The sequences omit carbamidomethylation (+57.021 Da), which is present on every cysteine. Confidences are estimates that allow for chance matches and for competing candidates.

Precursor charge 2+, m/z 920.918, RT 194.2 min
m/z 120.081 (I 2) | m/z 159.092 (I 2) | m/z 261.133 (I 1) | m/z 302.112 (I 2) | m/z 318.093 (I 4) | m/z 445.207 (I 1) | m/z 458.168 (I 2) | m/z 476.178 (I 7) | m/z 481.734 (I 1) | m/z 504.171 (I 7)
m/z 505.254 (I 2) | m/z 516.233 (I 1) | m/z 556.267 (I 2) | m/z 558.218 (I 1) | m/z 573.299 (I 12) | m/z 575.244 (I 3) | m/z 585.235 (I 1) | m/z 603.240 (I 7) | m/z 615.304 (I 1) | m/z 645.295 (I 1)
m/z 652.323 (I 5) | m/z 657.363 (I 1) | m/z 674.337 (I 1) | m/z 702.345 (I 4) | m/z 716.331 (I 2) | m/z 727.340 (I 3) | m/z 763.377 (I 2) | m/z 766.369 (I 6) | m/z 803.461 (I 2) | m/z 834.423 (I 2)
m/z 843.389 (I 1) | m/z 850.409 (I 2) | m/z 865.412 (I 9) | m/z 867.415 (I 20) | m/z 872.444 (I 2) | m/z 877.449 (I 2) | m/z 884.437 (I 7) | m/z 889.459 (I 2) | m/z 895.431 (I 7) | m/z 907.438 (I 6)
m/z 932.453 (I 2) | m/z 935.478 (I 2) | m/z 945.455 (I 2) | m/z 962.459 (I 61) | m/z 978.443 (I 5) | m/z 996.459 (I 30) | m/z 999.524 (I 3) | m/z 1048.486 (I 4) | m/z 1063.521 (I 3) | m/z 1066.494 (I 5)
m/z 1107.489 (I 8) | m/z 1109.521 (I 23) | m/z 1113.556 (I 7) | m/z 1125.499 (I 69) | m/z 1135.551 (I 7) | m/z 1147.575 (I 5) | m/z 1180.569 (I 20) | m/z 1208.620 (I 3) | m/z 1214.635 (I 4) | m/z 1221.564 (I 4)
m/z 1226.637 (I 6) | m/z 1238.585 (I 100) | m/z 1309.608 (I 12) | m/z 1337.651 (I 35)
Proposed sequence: SDDWVIEETNFCLGR
Est. probability: 99%
Mods: only the fixed ones
Formula: C79H117N21O28S
Calculated monoisotopic mass: 1839.8098 Da
Explained intensity: 57%
Cleavages seen: 9 of 14
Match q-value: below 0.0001
Species: Toxoplasma gondii
Neutral mass: 1839.821 Da
Matched peaks:
m/z 120.081 (I 2) = immonium F | m/z 159.092 (I 2) = immonium W | m/z 261.133 (I 1) = unknown | m/z 302.112 (I 2) = int. DW | m/z 318.093 (I 4) = b3 | m/z 445.207 (I 1) = unknown | m/z 458.168 (I 2) = unknown | m/z 476.178 (I 7) = a4 | m/z 481.734 (I 1) = unknown | m/z 504.171 (I 7) = b4
m/z 505.254 (I 2) = y4 | m/z 516.233 (I 1) = unknown | m/z 556.267 (I 2) = unknown | m/z 558.218 (I 1) = unknown | m/z 573.299 (I 12) = unknown | m/z 575.244 (I 3) = a5 | m/z 585.235 (I 1) = b5-H2O | m/z 603.240 (I 7) = b5 | m/z 615.304 (I 1) = unknown | m/z 645.295 (I 1) = unknown
m/z 652.323 (I 5) = y5 | m/z 657.363 (I 1) = unknown | m/z 674.337 (I 1) = unknown | m/z 702.345 (I 4) = unknown | m/z 716.331 (I 2) = b6 | m/z 727.340 (I 3) = unknown | m/z 763.377 (I 2) = unknown | m/z 766.369 (I 6) = y6 | m/z 803.461 (I 2) = unknown | m/z 834.423 (I 2) = unknown
m/z 843.389 (I 1) = unknown | m/z 850.409 (I 2) = unknown | m/z 865.412 (I 9) = unknown | m/z 867.415 (I 20) = y7 | m/z 872.444 (I 2) = unknown | m/z 877.449 (I 2) = unknown | m/z 884.437 (I 7) = unknown | m/z 889.459 (I 2) = unknown | m/z 895.431 (I 7) = unknown | m/z 907.438 (I 6) = unknown
m/z 932.453 (I 2) = unknown | m/z 935.478 (I 2) = unknown | m/z 945.455 (I 2) = unknown | m/z 962.459 (I 61) = unknown | m/z 978.443 (I 5) = y8-H2O | m/z 996.459 (I 30) = y8 | m/z 999.524 (I 3) = unknown | m/z 1048.486 (I 4) = unknown | m/z 1063.521 (I 3) = unknown | m/z 1066.494 (I 5) = unknown
m/z 1107.489 (I 8) = y9-H2O | m/z 1109.521 (I 23) = unknown | m/z 1113.556 (I 7) = unknown | m/z 1125.499 (I 69) = y9 | m/z 1135.551 (I 7) = unknown | m/z 1147.575 (I 5) = unknown | m/z 1180.569 (I 20) = unknown | m/z 1208.620 (I 3) = unknown | m/z 1214.635 (I 4) = unknown | m/z 1221.564 (I 4) = y10-NH3
m/z 1226.637 (I 6) = unknown | m/z 1238.585 (I 100) = y10 | m/z 1309.608 (I 12) = unknown | m/z 1337.651 (I 35) = y11
Another precursor seems to contribute: FLGKPLGPPETTTLEAFPYEPEATR/3 at m/z 921.14, with 573.299 (y5), 702.345 (y6), 962.459 (y8), 1109.521 (y9), 1180.569 (y10), 1309.608 (y11)

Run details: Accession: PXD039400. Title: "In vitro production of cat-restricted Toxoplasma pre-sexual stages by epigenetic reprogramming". Species in the dataset: Homo sapiens and Toxoplasma gondii RH. The sample: strain: RH AP2XII-1 mAID / AP2XI-2 mAID; material: infected human foreskin fibroblast cells; genotype: AP2XII-1 and AP2XI-2 conditional double knockdown (auxin-inducible degron); treatment: indole-3-acetic acid (AP2 depletion); time: 48 h; medium: DMEM with 10% fetal bovine serum. Protease used: trypsin. Data were collected on Q Exactive HF.